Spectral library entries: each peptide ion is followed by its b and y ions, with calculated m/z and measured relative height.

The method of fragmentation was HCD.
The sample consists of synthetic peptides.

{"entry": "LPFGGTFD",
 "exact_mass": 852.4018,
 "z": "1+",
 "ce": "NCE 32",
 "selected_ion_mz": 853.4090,
 "MZ": [211.144, 281.113, 358.213, 415.234, 472.255, 496.204, 573.303, 643.272, 720.372, 740.325],
 "intensity": [64.0, 21.0, 20.0, 26.0, 16.0, 8.0, 21.0, 13.0, 8.0, 100.0],
 "annotation": ["b2", "y2", "b3", "b4", "b5", "y5", "b6", "y6", "b7", "y7"]}

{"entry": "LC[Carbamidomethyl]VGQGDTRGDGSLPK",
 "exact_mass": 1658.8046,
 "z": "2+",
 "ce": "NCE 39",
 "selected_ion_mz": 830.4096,
 "MZ": [147.113, 244.166, 274.122, 430.212, 501.303, 730.319, 930.500, 987.468, 1044.489, 1102.549, 1159.516, 1230.607, 1287.629, 1303.570, 1386.697, 1416.654],
 "intensity": [36.0, 100.0, 54.0, 12.0, 5.0, 4.0, 24.0, 4.0, 7.0, 6.0, 26.0, 5.0, 21.0, 15.0, 10.0, 7.0],
 "annotation": ["y1", "y2", "b2", "b4", "y5", "b7", "y9", "b9", "b10", "y11", "b11", "y12", "y13", "b13", "y14", "b14"]}

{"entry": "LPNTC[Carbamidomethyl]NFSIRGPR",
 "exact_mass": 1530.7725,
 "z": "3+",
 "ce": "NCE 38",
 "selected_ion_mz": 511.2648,
 "MZ": [165.100, 175.119, 211.144, 272.172, 329.193, 343.209, 416.743, 473.764, 553.780, 604.304, 630.811, 661.325, 685.410, 709.852],
 "intensity": [1.0, 18.0, 3.0, 4.0, 12.0, 5.0, 5.0, 11.0, 23.0, 48.0, 2.0, 100.0, 2.0, 39.0],
 "annotation": ["y3²⁺", "y1", "b2", "y2", "y3", "y6²⁺", "y7²⁺", "y8²⁺", "y9²⁺", "y10²⁺", "b11²⁺", "y11²⁺", "y6", "y12²⁺"]}

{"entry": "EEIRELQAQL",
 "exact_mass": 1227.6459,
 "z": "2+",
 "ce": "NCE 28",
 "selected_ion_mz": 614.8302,
 "MZ": [132.102, 259.092, 260.160, 331.198, 385.706, 449.735, 459.256, 485.254, 528.278, 549.283, 657.320, 770.404, 857.484, 898.463, 969.500, 1097.559],
 "intensity": [9.0, 11.0, 20.0, 10.0, 1.0, 27.0, 4.0, 17.0, 7.0, 5.0, 8.0, 40.0, 7.0, 100.0, 93.0, 23.0],
 "annotation": ["y1", "b2", "y2", "y3", "b6²⁺", "b7²⁺", "y4", "b8²⁺", "b4", "b9²⁺", "b5", "b6", "y7", "b7", "b8", "b9"]}

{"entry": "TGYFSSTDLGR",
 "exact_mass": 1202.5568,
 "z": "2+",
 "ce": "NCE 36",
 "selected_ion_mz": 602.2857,
 "MZ": [159.076, 175.119, 232.140, 322.140, 345.224, 460.251, 561.299, 648.331, 735.363, 882.432, 1045.495, 1102.516],
 "intensity": [12.0, 10.0, 7.0, 24.0, 52.0, 7.0, 11.0, 34.0, 100.0, 75.0, 7.0, 6.0],
 "annotation": ["b2", "y1", "y2", "b3", "y3", "y4", "y5", "y6", "y7", "y8", "y9", "y10"]}